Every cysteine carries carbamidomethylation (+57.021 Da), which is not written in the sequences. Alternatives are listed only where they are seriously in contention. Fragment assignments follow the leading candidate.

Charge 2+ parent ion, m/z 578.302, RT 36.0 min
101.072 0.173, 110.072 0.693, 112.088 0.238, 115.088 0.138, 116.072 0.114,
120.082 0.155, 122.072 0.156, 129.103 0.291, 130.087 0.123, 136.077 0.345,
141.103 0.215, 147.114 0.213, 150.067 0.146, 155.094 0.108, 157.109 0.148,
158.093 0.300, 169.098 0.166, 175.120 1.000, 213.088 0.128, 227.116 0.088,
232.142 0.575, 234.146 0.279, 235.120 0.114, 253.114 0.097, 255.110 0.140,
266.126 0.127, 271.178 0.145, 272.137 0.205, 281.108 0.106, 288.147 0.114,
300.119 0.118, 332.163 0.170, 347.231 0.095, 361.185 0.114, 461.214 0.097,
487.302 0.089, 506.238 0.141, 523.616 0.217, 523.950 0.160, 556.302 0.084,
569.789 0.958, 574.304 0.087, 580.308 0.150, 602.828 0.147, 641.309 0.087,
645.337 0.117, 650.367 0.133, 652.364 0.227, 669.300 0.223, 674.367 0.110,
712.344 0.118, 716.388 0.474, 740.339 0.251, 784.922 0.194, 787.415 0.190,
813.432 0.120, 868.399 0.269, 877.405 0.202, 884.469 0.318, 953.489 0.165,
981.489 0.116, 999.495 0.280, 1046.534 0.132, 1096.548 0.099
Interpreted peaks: 175.120 (y1 +R), 487.302 (y4 +AQL), 650.367 (y5 +Y), 813.432 (y6 +Y), 884.469 (y7 +A), 999.495 (y8 +D), 272.137 (b2 +RD), 506.238 (b4 +AY), 669.300 (b5 +Y), 740.339 (b6 +A), 868.399 (b7 +Q), 981.489 (b8 +L), 157.109 (y1-H2O), 158.093 (y1-NH3), 271.178 (y2-NH3), 255.110 (b2-NH3), 641.309 (a5), 712.344 (a6), 953.489 (a8), 569.789 (precursor-NH3(2+)), 101.072 (immonium Q), 112.088 (immonium R-NH3), 136.077 (immonium Y)
What it could be:
  RDAYYAQLR - 0.99
Elemental formula: C51H78N16O15; Theoretical neutral mass: 1154.5833 Da; Precursor neutral mass: 1154.589 Da

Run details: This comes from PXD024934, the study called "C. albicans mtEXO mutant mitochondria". The sample derives from Candida albicans. Sample conditions: material: isolated mitochondria; extract: FASP trypsin digest. The digest was prepared with trypsin. Fragment spectra were generated by HCD and measured on LTQ Orbitrap Elite.